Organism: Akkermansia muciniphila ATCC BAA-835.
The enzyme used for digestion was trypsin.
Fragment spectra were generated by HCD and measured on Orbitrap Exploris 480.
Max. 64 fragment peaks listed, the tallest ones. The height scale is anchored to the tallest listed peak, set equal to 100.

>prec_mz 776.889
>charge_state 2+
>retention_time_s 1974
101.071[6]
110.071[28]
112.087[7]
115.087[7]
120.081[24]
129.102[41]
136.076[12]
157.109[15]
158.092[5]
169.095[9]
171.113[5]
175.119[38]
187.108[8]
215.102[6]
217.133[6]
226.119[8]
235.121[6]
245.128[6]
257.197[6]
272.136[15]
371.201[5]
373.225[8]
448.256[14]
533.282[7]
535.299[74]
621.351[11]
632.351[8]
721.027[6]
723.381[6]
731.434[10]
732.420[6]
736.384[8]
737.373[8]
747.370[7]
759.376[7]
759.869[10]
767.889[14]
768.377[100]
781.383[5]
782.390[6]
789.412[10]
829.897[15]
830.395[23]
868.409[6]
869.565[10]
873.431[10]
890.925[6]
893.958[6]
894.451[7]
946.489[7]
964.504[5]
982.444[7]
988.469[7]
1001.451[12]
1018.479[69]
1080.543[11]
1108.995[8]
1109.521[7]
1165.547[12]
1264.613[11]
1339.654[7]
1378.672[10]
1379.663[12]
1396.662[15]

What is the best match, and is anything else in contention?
{"RGPFLNMSDFVNR": "99%"}

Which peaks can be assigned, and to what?
112.087 imm. R-NH3
120.081 imm. F
157.109 y1-H2O
158.092 y1-NH3
175.119 y1
217.133 internal-PF-CO
245.128 internal-PF
272.136 y2-NH3
371.201 y3-NH3
535.299 y4
767.889 precursor-H2O++
768.377 precursor-NH3++
868.409 y7
982.444 y8
1001.451 b9-NH3
1018.479 b9
1165.547 b10
1264.613 b11
1339.654 y11
1378.672 b12
1396.662 y12

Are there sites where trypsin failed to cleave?
Missed cleavages: 1; C-terminal to R1.